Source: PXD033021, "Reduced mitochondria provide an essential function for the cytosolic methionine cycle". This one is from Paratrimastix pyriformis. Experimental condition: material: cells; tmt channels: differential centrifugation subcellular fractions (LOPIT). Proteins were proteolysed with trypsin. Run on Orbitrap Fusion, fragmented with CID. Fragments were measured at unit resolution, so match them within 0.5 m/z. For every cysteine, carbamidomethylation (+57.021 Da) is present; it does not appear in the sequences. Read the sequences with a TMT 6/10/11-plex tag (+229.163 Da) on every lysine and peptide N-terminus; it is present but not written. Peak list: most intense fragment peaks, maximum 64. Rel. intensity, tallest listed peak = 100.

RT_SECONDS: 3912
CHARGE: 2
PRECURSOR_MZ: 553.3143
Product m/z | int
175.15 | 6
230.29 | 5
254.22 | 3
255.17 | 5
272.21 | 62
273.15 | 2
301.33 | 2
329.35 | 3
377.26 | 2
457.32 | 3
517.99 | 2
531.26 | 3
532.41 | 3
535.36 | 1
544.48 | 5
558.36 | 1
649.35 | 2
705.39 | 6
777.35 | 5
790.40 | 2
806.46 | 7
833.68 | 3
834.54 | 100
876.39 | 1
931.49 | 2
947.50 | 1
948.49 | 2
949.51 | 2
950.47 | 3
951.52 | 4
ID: VQTFEPR, probability 0.99
Formula: C47[13C]4H81N12[15N]O14
Precursor error: +0.9 ppm
Intensity explained: 85%
Backbone bonds with an ion: 6 of 6
From protein: WD repeat protein 61 (PAPYR_2648, A0ABQ8UQR9)
Position in protein: 140-146
Fragment matches:
175.15: y(1)
272.21: y(2)
777.35: y(6)
329.35: b(1)
457.32: b(2)
558.36: b(3)
705.39: b(4)
834.54: b(5)
931.49: b(6)
254.22: y(2)-H2O
255.17: y(2)-NH3
531.26: y(4)-NH3
806.46: a(5)
544.48: p-H2O^2